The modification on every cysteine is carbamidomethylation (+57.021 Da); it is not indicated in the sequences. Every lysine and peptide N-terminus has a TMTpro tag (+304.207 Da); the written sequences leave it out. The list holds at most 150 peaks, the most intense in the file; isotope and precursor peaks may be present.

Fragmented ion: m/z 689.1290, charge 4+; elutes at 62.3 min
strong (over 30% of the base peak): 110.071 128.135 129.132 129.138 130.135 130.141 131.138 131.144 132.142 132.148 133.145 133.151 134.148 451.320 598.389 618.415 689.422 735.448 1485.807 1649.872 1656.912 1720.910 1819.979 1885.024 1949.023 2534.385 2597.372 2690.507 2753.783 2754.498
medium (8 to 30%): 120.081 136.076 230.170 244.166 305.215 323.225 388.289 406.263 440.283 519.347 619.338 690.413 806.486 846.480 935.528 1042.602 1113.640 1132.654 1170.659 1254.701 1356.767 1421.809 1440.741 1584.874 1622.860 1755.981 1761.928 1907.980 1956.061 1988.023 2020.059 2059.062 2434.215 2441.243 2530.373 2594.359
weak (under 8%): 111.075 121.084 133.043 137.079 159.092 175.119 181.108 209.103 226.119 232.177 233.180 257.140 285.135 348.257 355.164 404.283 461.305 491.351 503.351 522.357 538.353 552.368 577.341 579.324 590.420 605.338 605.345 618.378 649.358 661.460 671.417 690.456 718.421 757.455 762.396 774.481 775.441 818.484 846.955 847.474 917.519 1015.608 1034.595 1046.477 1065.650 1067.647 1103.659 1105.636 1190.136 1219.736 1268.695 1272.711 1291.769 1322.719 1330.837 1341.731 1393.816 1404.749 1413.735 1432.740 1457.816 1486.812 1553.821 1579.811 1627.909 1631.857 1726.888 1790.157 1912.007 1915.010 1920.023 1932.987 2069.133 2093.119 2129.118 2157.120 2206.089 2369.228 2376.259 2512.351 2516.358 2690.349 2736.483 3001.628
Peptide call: VVDRPM[+15.9949]LPQEYAVEAHFK
Estimated confidence: firm
Other contenders: -
PTMs: oxidation on M6
Mass error: +0.1 ppm
Intensity explained: 56%
Measured neutral mass: 2752.487 Da
Residues the ladder does not order: P5-L7, P8-Q9
Assignments:
- 110.071: immonium H
- 111.075: immonium H iso1
- 120.081: immonium F
- 121.084: immonium F iso1
- 128.135: tag reporter
- 129.132: tag reporter
- 129.138: tag reporter
- 130.135: tag reporter
- 130.141: tag reporter
- 131.138: tag reporter
- 131.144: tag reporter
- 132.142: tag reporter
- 132.148: tag reporter
- 133.145: tag reporter
- 133.151: tag reporter
- 134.148: tag reporter
- 136.076: immonium Y
- 137.079: immonium Y iso1
- 305.215: intact tag
- 355.164: internal PQE
- 404.283: b1+
- 451.320: y1+
- 503.351: b2+
- 598.389: y2+
- 618.378: b3+
- 718.421: y3-NH3+
- 735.448: y3+
- 757.455: b4-NH3+
- 774.481: b4+
- 806.486: y4+
- 917.519: y5-H2O+
- 935.528: y5+
- 1034.595: y6+
- 1067.647: b7-CH4SO+
- 1105.636: y7+
- 1113.640: b7-H2O+
- 1268.695: y8+
- 1356.767: b9+
- 1421.809: b10-CH4SO+
- 1457.816: a10+
- 1485.807: b10+
- 1486.812: b10+ iso1
- 1584.874: b11-CH4SO+
- 1622.860: y11+
- 1631.857: b11-NH3+

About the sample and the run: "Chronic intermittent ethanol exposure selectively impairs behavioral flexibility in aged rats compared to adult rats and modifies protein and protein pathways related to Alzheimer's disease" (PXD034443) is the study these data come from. The sample was sourced from Rattus norvegicus. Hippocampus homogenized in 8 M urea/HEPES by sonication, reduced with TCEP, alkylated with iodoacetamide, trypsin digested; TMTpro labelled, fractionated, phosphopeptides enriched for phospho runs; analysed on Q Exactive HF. The sample: material: hippocampus; time: aged (70 weeks old at start); tmt mix: ethanol gavage and water gavage rats; fraction: 2. Digestion of the proteins employed trypsin. For these measurements the instrument was Q Exactive HF.